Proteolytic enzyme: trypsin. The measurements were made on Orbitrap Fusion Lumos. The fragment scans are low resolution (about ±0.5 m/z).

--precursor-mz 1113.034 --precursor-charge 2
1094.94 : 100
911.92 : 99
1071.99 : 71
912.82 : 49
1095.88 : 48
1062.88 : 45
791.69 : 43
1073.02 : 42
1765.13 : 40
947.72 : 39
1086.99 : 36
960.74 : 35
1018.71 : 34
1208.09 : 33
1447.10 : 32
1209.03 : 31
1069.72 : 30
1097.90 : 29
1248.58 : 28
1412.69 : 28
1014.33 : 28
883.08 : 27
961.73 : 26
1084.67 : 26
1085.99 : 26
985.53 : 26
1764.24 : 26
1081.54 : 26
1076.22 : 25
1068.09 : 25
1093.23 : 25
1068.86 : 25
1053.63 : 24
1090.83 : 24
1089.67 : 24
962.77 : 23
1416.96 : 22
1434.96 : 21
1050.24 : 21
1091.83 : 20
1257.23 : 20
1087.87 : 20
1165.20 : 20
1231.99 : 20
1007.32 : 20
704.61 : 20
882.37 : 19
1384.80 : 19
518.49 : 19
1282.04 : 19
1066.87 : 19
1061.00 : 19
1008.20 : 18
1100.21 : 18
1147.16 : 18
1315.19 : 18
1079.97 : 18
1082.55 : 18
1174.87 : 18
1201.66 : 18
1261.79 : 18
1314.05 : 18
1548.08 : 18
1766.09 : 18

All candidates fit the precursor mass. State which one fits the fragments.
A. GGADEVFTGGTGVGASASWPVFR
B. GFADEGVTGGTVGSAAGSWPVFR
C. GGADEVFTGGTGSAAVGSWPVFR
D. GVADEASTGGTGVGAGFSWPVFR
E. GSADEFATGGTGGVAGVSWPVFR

E; GSADEFATGGTGGVAGVSWPVFR. Matched b and y ions: 6 for A, 6 for B, 9 for C, 6 for D and 13 for E.

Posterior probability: 99%
Annotated peaks: 518.49 y4; 704.61 y5; 791.69 y6; 947.72 y8; 1018.71 y9; 1174.87 y11; 1231.99 y12; 1447.10 y15; 1548.08 y16; 1084.67 y22^2; 1434.96 b17; 1416.96 b17-18